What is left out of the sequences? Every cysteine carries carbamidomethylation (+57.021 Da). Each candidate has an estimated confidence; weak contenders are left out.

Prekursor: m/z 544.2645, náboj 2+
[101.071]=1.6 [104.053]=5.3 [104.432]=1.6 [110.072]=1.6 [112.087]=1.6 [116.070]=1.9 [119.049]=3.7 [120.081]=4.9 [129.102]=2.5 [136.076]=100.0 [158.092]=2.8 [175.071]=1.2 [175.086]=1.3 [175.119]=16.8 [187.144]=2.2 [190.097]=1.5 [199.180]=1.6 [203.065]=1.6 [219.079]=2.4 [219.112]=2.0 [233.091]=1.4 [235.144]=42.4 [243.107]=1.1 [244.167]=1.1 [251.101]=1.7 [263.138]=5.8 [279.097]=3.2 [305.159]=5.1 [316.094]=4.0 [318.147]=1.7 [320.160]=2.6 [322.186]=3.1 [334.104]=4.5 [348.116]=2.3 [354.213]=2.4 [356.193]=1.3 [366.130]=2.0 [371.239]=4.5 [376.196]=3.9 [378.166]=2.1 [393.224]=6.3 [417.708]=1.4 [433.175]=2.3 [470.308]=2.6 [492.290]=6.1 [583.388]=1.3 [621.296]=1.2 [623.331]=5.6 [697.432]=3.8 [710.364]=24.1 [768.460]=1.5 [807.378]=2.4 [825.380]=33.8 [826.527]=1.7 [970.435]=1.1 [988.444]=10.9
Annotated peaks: [(175.12, "y1 +R"), (322.19, "y2 +F"), (393.22, "y3 +A"), (492.29, "y4 +V"), (623.33, "y5 +M"), (710.36, "y6 +S"), (988.44, "y8 +YD"), (263.14, "b2 +VY"), (378.17, "b3 +D"), (158.09, "y1-NH3"), (305.16, "y2-NH3"), (376.20, "y3-NH3"), (807.38, "y7-H2O"), (970.44, "y8-H2O"), (235.14, "a2"), (175.07, "int DS-CO"), (203.07, "int DS"), (219.08, "int SM"), (219.11, "int AF"), (251.10, "int YD-CO"), (279.10, "int YD"), (316.09, "int DSM-H2O"), (318.15, "int SMV"), (334.10, "int DSM"), (348.12, "int YDS-H2O"), (366.13, "int YDS"), (433.18, "int DSMV"), (104.05, "immonium M"), (112.09, "immonium R-NH3"), (120.08, "immonium F"), (136.08, "immonium Y")]
First choice: VYDSMVAFR
Match probability: 99%
Modifications: none
Formula: C49H74N12O14S
Precursor mass error: -2.2 ppm
Intensity explained: 77%
Backbone bonds with an ion: 8 of 8
Source protein: ABC transporter, substrate-binding protein, family 7 (L490_1942, A0ABR4RFF2)
Residues: 331-339
Residues the ladder does not order: none

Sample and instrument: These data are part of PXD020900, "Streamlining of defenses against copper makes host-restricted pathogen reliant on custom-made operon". The origin of the sample is Bordetella bronchiseptica. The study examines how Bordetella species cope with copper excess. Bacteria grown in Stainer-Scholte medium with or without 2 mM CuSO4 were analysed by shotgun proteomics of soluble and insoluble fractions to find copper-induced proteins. The sample: material: cells; medium: Stainer-Scholte medium. Proteolytic enzyme: trypsin. Recorded on Q Exactive.